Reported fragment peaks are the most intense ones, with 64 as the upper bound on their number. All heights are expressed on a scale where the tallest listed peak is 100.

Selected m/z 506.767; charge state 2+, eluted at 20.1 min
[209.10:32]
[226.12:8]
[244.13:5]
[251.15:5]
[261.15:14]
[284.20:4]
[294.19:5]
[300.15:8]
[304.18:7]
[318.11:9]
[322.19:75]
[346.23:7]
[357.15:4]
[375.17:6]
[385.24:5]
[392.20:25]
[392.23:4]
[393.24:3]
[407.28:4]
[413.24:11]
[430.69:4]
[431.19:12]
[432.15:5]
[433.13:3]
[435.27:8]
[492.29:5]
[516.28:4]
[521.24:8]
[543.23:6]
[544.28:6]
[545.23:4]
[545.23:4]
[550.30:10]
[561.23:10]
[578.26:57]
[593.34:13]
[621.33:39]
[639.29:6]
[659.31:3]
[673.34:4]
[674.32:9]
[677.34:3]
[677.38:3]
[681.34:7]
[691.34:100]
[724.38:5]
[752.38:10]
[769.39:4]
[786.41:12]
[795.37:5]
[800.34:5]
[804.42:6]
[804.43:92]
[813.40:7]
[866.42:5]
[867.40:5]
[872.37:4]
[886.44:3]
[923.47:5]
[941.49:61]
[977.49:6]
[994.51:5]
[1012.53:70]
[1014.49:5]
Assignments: b2 = 209.10, y2-NH3 = 244.13, HI internal = 251.15, y2 = 261.15, ILG internal = 284.20, a3 = 294.19, LGE internal = 300.15, b3-H2O = 304.18, GEM internal = 318.11, b3 = 322.19, y3-NH3 = 375.17, y3 = 392.20, a4 = 407.28, ILGE internal = 413.24, LGEM internal = 431.19, GEMN internal = 432.15, b4 = 435.27, b5 = 492.29, y4 = 521.24, y5-NH3 = 561.23, y5 = 578.26, a6 = 593.34, b6 = 621.33, y6-H2O = 673.34, y6-NH3 = 674.32, y6 = 691.34, a7 = 724.38, b7 = 752.38, y7-H2O = 786.41, y7 = 804.43, b8 = 866.42, y8-H2O = 923.47, y8 = 941.49, parent = 1012.53
Best hit: AHILGEMNK, probability 99%
Elemental formula: C43H73N13O13S; Monoisotopic mass: 1011.5172 Da; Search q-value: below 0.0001; Precursor neutral mass: 1011.519 Da

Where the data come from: The biological source of the sample is Caulobacter vibrioides NA1000. Sample details: strain: NA1000; material: whole cells. For digestion, trypsin was used. Note that the instrument was timsTOF Pro.